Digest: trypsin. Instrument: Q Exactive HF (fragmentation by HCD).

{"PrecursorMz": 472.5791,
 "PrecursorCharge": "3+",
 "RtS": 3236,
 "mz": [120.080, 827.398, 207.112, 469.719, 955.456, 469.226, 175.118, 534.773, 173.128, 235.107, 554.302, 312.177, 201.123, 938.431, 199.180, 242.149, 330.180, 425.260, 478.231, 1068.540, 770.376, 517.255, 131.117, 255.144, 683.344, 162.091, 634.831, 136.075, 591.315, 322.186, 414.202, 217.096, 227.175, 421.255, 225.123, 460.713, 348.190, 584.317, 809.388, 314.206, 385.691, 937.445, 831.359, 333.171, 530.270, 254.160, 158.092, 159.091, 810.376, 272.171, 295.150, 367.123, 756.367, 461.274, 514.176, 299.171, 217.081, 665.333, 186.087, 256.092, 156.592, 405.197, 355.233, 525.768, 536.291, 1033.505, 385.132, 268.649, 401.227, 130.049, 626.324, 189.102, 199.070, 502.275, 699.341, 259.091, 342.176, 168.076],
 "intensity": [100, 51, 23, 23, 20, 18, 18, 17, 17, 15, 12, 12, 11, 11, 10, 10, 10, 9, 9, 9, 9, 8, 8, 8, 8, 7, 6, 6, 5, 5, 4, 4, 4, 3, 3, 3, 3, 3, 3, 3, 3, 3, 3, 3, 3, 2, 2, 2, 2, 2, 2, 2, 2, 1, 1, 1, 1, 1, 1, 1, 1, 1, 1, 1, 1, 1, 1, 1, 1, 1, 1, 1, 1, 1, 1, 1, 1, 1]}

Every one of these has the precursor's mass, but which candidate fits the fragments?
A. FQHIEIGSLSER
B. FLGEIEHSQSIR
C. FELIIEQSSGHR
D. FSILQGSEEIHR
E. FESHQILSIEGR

FSILQGSEEIHR, listed as D. The number of matched b and y ions is 4 for A, 2 for B, 4 for C, 20 for D and 2 for E.

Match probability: 99%
Fragment annotation: imm F at 120.08 | y_2(2+) at 156.59 | y_1-17 at 158.09 | internal-SI-28 at 173.13 | y_1 at 175.12 | internal-QG at 186.09 | internal-SE-18 at 199.07 | internal-IL-28 at 199.18 | internal-SI at 201.12 | a_2 at 207.11 | internal-SE at 217.08 | b_2-18 at 217.10 | internal-IL at 227.18 | b_2 at 235.11 | internal-LQ at 242.15 | internal-EE at 259.09 | y_4-18(2+) at 268.65 | y_2-17 at 295.15 | internal-LQG at 299.17 | y_2 at 312.18 | internal-SIL at 314.21 | b_3-18 at 330.18 | y_5-18(2+) at 333.17 | y_5(2+) at 342.18 | b_3 at 348.19 | internal-ILQ at 355.23 | y_6(2+) at 385.69 | y_7-18(2+) at 405.20 | y_7(2+) at 414.20 | y_3 at 425.26 | b_4 at 461.27 | y_8-18(2+) at 469.23 | y_8-17(2+) at 469.72 | y_8(2+) at 478.23 | y_9-18(2+) at 525.77 | y_9(2+) at 534.77 | y_4-18 at 536.29 | y_4 at 554.30 | y_10(2+) at 591.32 | y_11-17(2+) at 626.32 | y_11(2+) at 634.83 | y_5-18 at 665.33 | y_5 at 683.34 | y_6 at 770.38 | y_7-18 at 809.39 | y_7-17 at 810.38 | y_7 at 827.40 | y_8-18 at 937.45 | y_8-17 at 938.43 | y_8 at 955.46 | y_9 at 1068.54